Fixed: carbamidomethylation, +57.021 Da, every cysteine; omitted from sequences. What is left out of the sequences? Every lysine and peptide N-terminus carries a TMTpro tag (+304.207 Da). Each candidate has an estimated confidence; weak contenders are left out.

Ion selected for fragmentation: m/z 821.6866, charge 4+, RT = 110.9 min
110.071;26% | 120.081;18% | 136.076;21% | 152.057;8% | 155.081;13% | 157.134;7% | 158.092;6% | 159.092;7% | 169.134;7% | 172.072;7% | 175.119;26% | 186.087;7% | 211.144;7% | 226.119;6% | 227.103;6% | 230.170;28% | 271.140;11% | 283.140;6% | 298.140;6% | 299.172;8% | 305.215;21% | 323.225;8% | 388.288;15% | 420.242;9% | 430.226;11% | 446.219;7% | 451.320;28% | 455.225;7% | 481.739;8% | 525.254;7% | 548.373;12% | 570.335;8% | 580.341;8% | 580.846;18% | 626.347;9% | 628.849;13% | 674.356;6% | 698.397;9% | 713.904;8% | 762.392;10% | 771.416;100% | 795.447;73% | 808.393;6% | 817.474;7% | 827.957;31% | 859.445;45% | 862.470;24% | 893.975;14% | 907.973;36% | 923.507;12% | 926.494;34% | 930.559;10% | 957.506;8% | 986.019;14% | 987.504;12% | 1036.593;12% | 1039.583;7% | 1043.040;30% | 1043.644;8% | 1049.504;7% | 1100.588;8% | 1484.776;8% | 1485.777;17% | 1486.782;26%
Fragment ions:
- y1, 175.12
- y8, 762.39
- y9, 859.45
- y9++, 430.23
- y10, 987.50
- y11, 1100.59
- b1, 420.24
- b8++, 628.85
- b10++, 713.90
- b11++, 771.42
- b12++, 827.96
- b13++, 907.97
- b14++, 957.51
- b15++, 986.02
- b16++, 1043.04
- y1-NH3, 158.09
- y6-CH4SO, 570.34
- y8-CH4SO, 698.40
- y9-CH4SO, 795.45
- y10-CH4SO, 923.51
- y11-CH4SO, 1036.59
- int(GAG), 186.09
- int(PGA), 226.12
- int(VGN), 271.14
- int(QPG), 283.14
- int(QLG), 299.17
- whole tag, 305.22
Best hit: DVNLRPEQLGDICVGNVLQPGAGAIM[+15.9949]AR [0.99]
PTMs: oxidation on M26
Formula: C133[13C]7H236N40[15N]2O44S2
Monoisotopic mass: 3282.7138 Da
Error: +1.1 ppm
Explained intensity: 54%
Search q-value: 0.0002
From protein: 3-ketoacyl-CoA thiolase, peroxisomal (ACAA1, P09110)
Protein positions: 75-102
Protein's organism: Homo sapiens
Order not shown by the fragments: V2-Q8, L9-G10, G21-A27

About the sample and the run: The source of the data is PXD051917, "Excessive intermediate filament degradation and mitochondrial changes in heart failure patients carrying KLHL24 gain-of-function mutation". Sample origin: Homo sapiens. enzyme=trypsin. Spectra were recorded on Orbitrap Exploris 480 using HCD fragmentation.